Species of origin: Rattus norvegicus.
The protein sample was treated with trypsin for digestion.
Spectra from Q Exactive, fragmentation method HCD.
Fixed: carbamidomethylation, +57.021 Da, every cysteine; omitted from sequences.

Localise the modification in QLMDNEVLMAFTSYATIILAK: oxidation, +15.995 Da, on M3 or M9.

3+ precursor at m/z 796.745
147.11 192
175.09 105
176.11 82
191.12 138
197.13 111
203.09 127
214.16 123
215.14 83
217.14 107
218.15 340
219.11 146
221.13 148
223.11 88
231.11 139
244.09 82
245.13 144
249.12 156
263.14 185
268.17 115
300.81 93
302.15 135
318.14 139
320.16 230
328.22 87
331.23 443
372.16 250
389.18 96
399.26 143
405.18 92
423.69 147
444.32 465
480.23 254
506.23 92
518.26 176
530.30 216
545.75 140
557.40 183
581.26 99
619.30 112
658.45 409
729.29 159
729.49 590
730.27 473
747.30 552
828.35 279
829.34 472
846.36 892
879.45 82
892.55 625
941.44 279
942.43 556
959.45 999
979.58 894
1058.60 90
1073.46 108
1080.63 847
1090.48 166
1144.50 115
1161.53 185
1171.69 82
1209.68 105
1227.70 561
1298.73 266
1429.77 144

M3 is the modified position, so the peptide reads QLM[Oxidation]DNEVLMAFTSYATIILAK. The ions b6 at 747.30, b7 at 846.36 and b8 at 959.45 fit M3 and not M9.

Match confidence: 99%
Ion assignments: 147.11 = y1; 175.09 = internal MA-CO; 191.12 = internal AF-CO; 197.13 = internal TI-H2O; 203.09 = internal MA; 214.16 = a2; 215.14 = internal TI; 217.14 = internal LM-CO; 218.15 = y2; 219.11 = internal AF; 221.13 = internal FT-CO; 231.11 = internal FT-H2O; 244.09 = internal NE; 245.13 = internal LM; 249.12 = internal FT; 302.15 = internal AFT-H2O; 320.16 = internal AFT; 328.22 = internal TII; 331.23 = y3; 372.16 = b3-NH3; 389.18 = b3; 399.26 = internal ATII; 444.32 = y4; 557.40 = y5; 658.45 = y6; 729.29 = b6-H2O; 729.49 = y7; 730.27 = b6-NH3; 747.30 = b6; 828.35 = b7-H2O; 829.34 = b7-NH3; 846.36 = b7; 892.55 = y8; 941.44 = b8-H2O; 942.43 = b8-NH3; 959.45 = b8; 979.58 = y9; 1073.46 = b9-NH3; 1080.63 = y10; 1090.48 = b9; 1144.50 = b10-NH3; 1161.53 = b10; 1209.68 = y11-H2O; 1227.70 = y11; 1298.73 = y12; 1429.77 = y13